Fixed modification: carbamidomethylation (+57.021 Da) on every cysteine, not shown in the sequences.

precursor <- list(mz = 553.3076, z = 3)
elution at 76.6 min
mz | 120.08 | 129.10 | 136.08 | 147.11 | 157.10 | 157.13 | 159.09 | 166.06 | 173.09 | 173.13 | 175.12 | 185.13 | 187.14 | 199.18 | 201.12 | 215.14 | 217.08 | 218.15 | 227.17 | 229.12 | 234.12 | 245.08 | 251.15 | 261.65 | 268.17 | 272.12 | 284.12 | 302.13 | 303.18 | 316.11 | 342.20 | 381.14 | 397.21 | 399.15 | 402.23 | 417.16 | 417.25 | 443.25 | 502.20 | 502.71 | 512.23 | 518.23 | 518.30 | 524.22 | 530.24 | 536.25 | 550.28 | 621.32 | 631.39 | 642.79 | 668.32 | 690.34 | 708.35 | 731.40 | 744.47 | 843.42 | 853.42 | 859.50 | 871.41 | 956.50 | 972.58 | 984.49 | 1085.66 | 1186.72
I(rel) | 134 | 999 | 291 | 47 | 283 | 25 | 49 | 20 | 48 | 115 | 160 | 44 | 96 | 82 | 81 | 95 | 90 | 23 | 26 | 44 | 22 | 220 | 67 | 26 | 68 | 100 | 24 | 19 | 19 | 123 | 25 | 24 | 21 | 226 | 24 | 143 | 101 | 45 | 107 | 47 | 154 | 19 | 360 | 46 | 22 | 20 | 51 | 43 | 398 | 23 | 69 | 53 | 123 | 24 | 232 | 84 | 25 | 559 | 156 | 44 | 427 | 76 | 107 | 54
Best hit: GVDEATIIDILTK(gg)R, 0.99
Modified residues: a diglycine remnant of ubiquitin on K13
Chemical formula: C71H124N20O25
Precursor mass error: -2.2 ppm
Share of listed intensity explained: 68%
Cleavages seen: 11 of 13
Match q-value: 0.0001
Source protein: Annexin A1 (Anxa1, P10107)
Location: 59-72
Organism: Mus musculus
Residues the ladder does not order: G1-V2, E4-A5
Annotated peaks:
y1 175.12
y2 417.25
y3 518.30
y4 631.39
y5 744.47
y6 859.50
y7 972.58
y8 1085.66
y9 1186.72
b2 157.10
b3 272.12
b7-H2O 668.32
a2 129.10
int(AT) 173.09
int(TI-CO) 187.14
int(II-CO) 199.18
int(ID-CO) 201.12
int(TI) 215.14
int(DE-CO) 217.08
int(II) 227.17
int(ID) 229.12
int(DE) 245.08
int(EAT-H2O) 284.12
int(EAT) 302.13
int(DEA) 316.11
int(IID) 342.20
int(DEAT) 417.16
int(TIID) 443.25

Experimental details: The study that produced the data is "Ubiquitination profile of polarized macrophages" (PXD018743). Sample from Mus musculus. Protease for the digest: trypsin. Precursors were fragmented using HCD; instrument: Q Exactive.